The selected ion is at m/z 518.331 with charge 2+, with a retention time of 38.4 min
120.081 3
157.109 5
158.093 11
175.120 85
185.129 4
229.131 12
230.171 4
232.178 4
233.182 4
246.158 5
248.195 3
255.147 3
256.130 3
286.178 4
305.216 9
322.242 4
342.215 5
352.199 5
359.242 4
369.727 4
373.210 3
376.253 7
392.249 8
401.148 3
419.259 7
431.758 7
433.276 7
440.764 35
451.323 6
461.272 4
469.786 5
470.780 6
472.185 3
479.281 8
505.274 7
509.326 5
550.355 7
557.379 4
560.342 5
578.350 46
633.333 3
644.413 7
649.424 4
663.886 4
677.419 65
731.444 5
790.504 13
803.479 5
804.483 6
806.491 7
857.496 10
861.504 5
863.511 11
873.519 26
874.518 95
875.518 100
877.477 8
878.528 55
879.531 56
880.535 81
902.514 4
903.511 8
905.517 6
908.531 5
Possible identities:
1) [TMTpro]-SSVVIAR (firm, 98%)
PTMs: a TMTpro tag on the N-terminus
Elemental formula: C39[13C]7H83N11[15N]2O13
Calculated mass: 1034.6409 Da
Bond coverage: 6 of 6
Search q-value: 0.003
Protein's organism: Mus musculus
Precursor neutral mass: 1034.647 Da
Explained peaks: 175.120 y1, 677.419 b4, 578.350 b3, 790.504 b5, 229.131 y2-NH3, 158.093 y1-NH3, 305.216 tag ion, 479.281 b2, 392.249 b1, 644.413 y6, 550.355 a3, 246.158 y2, 157.109 y1-H2O, 342.215 y3-NH3, 509.326 precursor-H2O^2, 560.342 b3-H2O, 649.424 a4, 286.178 int(SVV), 359.242 y3, 557.379 y5, 461.272 b2-H2O

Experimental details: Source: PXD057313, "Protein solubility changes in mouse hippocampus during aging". Taxon: Mus musculus. Conditions of this sample: run type: fraction series; material: hippocampus; fraction: 40. Protease: trypsin. Tandem mass spectra were obtained on Orbitrap Exploris 480 by means of HCD fragmentation.